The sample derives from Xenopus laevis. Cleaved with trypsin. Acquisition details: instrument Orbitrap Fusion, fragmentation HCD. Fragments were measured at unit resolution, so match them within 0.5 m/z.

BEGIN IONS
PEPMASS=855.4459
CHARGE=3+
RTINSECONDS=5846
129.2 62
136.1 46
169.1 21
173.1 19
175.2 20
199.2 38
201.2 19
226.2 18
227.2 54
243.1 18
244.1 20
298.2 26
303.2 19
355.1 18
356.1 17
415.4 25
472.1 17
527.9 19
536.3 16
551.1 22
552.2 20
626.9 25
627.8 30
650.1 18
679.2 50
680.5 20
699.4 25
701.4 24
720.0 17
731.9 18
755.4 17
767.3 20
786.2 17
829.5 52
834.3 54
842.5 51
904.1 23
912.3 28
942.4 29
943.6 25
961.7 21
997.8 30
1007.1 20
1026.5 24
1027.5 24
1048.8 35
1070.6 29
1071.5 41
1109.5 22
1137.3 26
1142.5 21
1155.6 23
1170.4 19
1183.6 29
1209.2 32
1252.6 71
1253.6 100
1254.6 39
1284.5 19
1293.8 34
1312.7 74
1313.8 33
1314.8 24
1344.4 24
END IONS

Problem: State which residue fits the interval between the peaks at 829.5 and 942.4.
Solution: The separation is 112.9, consistent with leucine or isoleucine (L/I) at residue mass 113.1.

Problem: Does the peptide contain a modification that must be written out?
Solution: No reportable modification.

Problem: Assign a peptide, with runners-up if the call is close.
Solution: MDRALLELQLEPEALYQTFQR
Chance of being right: 99%

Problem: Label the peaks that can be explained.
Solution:
  1312.7 b11
  1252.6 y10
  829.5 b7
  842.5 y6
  679.2 y5
  136.1 immonium Y
  1313.8 b11+i
  1070.6 b9
  942.4 b8
  1183.6 b10
  415.4 b7(2+)
  626.9 y10(2+)
  1026.5 y8
  1155.6 y9
  551.1 y4
  175.2 y1
  303.2 y2
  472.1 b8(2+)